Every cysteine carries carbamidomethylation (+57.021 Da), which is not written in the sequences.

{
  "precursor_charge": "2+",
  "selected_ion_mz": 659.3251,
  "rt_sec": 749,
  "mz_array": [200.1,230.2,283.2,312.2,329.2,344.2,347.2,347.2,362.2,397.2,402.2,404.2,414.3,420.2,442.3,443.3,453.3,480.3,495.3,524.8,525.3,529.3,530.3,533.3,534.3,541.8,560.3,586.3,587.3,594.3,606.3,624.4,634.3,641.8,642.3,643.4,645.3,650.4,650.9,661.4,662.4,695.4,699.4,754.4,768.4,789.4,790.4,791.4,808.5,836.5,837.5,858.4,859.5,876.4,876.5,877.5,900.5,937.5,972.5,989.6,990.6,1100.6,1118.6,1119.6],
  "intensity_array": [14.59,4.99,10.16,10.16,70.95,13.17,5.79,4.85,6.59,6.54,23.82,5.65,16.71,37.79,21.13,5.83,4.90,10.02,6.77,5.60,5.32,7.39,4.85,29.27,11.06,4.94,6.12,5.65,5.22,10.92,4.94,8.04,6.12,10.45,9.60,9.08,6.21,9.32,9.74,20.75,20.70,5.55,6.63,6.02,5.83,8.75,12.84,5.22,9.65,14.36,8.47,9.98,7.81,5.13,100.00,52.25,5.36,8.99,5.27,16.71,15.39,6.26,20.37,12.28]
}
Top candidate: AQELSQQLHTY
Assignment confidence: almost certain, 99%
Other possibilities: -
Modifications: none
Formula: C57H88N16O20
Precursor error: -0.3 ppm
Bonds covered: 8 of 10
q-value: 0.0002
Protein: MEMO1 family protein MHO1 (MHO1, P47085)
Taxon: Saccharomyces cerevisiae
Neutral mass: 1316.636 Da
Cleavage: one end was not made by the enzyme
Peaks accounted for:
b2+	200.1
y2+	283.2
b3-NH3+	312.2
b3+	329.2
y3-H2O+	402.2
a4+	414.3
y3+	420.2
b4+	442.3
b4+ isotope	443.3
y8++	495.3
b5+	529.3
y4+	533.3
y4+ isotope	534.3
precursor-H2O++	650.4
y5+	661.4
b7-NH3+	768.4
y6+	789.4
y7-H2O+	858.4
y7+	876.5
y7+ isotope	877.5
y8-NH3+	972.5
y8+	989.6
y9-H2O+	1100.6
y9+	1118.6

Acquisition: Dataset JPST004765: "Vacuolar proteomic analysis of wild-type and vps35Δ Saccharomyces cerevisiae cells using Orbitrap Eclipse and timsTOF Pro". The sample derives from Saccharomyces cerevisiae. Experimental condition: strain: BY4741; material: isolated vacuoles; genotype: wild type; time: stationary phase. Protein cleavage by trypsin. Fragment masses are of low resolution, good to about 0.5 m/z.